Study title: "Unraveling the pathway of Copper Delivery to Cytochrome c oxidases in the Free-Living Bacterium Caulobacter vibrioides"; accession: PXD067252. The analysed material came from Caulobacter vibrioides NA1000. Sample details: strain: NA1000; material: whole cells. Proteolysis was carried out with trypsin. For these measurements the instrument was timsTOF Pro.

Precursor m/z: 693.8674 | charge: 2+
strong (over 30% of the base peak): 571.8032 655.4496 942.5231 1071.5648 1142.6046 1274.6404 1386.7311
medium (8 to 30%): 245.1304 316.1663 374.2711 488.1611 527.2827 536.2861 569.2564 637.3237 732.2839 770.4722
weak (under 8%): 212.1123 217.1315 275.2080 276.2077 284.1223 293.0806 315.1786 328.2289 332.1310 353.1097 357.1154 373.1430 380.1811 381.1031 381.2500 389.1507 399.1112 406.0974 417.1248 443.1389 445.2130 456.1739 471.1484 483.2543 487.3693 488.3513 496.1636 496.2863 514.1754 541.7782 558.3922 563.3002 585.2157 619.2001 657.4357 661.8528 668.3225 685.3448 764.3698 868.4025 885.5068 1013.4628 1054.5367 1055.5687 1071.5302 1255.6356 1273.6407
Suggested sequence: IMAEGDDPALVKK
Assignment confidence: near certain, 99%
Modified residues: none
Error: -1.6 ppm
Explained intensity: 75%
Protein's organism: Caulobacter vibrioides
Ion assignments:
245.13: b2
275.21: y2
284.12: internal DPA
316.17: b3
328.23: y6 2+
374.27: y3
381.25: internal PALV
389.15: internal MAEG
417.12: internal EGDD
445.21: b4
527.28: y10-H2O 2+
536.29: y10 2+
558.39: y5
563.30: y11-NH3 2+
571.80: y11 2+
637.32: y12 2+
655.45: y6
685.34: prec-NH3 2+
732.28: b7
770.47: y7
885.51: y8
942.52: y9
1013.46: b10
1054.54: y10-NH3
1071.56: y10
1142.60: y11
1255.64: y12-H2O
1273.64: y12
1386.73: prec